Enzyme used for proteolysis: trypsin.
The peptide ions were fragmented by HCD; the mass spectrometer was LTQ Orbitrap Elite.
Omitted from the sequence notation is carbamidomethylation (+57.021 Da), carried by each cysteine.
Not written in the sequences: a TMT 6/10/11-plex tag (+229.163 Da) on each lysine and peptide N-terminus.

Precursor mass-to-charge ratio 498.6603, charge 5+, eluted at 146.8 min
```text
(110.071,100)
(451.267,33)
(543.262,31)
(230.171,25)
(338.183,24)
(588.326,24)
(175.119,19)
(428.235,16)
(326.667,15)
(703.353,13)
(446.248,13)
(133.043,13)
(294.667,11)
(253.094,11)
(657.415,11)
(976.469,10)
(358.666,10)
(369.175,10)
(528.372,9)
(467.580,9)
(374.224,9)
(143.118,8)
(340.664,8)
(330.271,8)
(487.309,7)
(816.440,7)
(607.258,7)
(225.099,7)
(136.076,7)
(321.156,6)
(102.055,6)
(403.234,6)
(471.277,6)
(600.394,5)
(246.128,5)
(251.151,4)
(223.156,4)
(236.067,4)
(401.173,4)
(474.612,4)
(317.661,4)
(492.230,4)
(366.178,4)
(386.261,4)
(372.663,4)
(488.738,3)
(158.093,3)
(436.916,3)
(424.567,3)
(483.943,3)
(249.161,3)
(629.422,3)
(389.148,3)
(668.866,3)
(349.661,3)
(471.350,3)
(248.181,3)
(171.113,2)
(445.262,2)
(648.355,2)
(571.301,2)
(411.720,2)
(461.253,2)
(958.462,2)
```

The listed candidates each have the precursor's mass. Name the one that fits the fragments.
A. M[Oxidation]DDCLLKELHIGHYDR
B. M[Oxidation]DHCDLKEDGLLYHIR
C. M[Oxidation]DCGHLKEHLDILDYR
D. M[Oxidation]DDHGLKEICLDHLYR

Chosen: D (M[Oxidation]DDHGLKEICLDHLYR). Count of matched b and y ions: 3 for A, 4 for B, 3 for C and 15 for D.

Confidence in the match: very strong, 99%
Annotation: imm. E = 102.06, imm. H = 110.07, imm. C(cam) = 133.04, imm. Y = 136.08, internal-GL-CO = 143.12, y(1)-NH3 = 158.09, internal-GL = 171.11, y(1) = 175.12, internal-HL-CO = 223.16, internal-DH-CO = 225.10, intact tag = 230.17, internal-HL = 251.15, internal-DH = 253.09, y(4) 2+ = 294.67, y(2)-NH3 = 321.16, y(2) = 338.18, internal-LDH = 366.18, b(4) 2+ = 372.66, internal-CLD = 389.15, b(5) 2+ = 401.17, b(7) 3+ = 424.57, b(2)-CH4SO = 428.24, y(3) = 451.27, b(8) 3+ = 467.58, internal-LK = 471.35, internal-KE = 487.31, y(7) 2+ = 488.74, b(2) = 492.23, internal-GLK = 528.37, b(3)-CH4SO = 543.26, y(4)-NH3 = 571.30, y(4) = 588.33, internal-LKE = 600.39, b(3) = 607.26, internal-GLKE = 657.42, y(5) = 703.35, y(6) = 816.44, y(7)-H2O = 958.46, y(7) = 976.47